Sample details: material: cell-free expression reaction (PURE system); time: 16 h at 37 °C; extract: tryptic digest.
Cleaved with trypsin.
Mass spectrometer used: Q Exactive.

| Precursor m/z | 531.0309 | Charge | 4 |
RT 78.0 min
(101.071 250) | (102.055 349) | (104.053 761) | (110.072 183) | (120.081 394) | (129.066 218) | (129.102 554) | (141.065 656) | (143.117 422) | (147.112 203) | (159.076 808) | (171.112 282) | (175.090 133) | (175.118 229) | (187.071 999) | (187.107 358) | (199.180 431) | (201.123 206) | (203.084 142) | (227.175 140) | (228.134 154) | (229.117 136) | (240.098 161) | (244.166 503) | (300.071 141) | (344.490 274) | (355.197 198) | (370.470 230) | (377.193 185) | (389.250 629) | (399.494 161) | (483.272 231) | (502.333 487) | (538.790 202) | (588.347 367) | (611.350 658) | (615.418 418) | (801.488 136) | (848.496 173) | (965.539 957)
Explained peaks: imm(Q) at 101.071 | imm(E) at 102.055 | imm(M) at 104.053 | y1-H2O at 129.102 | y1 at 147.112 | a2 at 159.076 | b2 at 187.071 | internal LGG at 228.134 | y2 at 244.166 | y3-NH3 at 355.197 | y9²⁺ at 483.272 | y10-NH3²⁺ at 538.790 | y6 at 611.350 | y9 at 965.539
Matches: {"GEILGGMAAVEQPEKPAAQPK": "highly likely"}
Calculated monoisotopic mass: 2120.0936 Da
Precursor mass error: +0.4 ppm
Bonds covered: 5 of 20
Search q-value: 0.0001
Protein match: Small ribosomal subunit protein uS3 (rpsC, P0A7V5)
Location: 205-225
Order not shown by the fragments: G1-E2, I3-Q12, P13-K15, P16-Q19